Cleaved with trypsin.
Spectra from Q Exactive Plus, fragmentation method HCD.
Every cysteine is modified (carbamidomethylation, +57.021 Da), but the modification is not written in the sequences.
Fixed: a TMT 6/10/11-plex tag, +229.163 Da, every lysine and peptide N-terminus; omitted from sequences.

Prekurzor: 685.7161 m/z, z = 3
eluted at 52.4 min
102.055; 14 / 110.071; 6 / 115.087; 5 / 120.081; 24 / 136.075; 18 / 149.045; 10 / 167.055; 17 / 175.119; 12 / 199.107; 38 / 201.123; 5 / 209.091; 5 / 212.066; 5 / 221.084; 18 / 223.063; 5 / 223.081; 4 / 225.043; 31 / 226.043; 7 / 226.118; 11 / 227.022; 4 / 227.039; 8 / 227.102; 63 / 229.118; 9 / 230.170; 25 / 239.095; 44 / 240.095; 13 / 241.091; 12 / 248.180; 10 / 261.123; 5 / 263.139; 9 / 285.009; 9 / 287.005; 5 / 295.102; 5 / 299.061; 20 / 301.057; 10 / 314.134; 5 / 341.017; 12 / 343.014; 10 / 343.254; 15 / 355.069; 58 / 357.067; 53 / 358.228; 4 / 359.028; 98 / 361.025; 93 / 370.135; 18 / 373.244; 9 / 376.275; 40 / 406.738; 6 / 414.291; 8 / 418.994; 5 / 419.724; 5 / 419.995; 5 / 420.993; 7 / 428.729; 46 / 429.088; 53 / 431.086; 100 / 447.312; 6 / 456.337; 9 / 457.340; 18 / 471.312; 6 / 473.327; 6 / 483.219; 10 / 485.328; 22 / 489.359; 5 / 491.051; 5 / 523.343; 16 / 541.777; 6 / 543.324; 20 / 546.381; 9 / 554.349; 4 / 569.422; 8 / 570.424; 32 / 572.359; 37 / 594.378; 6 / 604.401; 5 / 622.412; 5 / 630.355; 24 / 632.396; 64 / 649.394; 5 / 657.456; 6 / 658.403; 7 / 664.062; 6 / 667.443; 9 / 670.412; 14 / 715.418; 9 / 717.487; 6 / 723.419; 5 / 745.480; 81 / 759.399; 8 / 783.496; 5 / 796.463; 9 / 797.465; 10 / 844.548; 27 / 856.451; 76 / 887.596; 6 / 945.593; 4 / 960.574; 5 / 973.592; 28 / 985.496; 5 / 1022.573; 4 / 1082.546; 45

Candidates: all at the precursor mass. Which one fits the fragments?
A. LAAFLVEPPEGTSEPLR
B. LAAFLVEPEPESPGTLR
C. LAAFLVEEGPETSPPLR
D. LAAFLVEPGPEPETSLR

B: LAAFLVEPEPESPGTLR.

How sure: very strong, 99%
What each peak is: 102.055 is immonium E; 120.081 is immonium F; 175.119 is y1; 230.170 is intact tag; 314.134 is int(PES); 343.254 is b1; 414.291 is b2; 419.724 is y8-H2O 2+; 428.729 is y8 2+; 485.328 is b3; 541.777 is y10 2+; 543.324 is y5; 604.401 is a4; 630.355 is y6; 632.396 is b4; 717.487 is a5; 745.480 is b5; 759.399 is y7; 844.548 is b6; 856.451 is y8; 945.593 is a7; 973.592 is b7; 985.496 is y9; 1082.546 is y10